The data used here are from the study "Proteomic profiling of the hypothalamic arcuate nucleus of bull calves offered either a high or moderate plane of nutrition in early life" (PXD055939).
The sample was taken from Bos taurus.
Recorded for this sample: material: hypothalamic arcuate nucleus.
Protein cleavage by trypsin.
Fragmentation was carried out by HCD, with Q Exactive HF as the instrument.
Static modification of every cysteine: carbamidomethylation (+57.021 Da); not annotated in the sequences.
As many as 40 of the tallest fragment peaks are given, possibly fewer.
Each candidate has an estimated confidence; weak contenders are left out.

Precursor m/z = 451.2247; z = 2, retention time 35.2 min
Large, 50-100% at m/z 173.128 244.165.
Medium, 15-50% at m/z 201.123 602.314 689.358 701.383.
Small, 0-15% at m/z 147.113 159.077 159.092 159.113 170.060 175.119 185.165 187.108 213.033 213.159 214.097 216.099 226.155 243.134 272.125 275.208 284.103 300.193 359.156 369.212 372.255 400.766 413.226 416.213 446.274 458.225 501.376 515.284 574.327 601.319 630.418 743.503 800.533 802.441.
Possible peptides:
1. WNPVEEK: 0.30
Measured neutral mass: 900.435 Da
Annotation: y1 (147.113), Imm-W (159.092), b2-NH3 (284.103), y5 (601.319)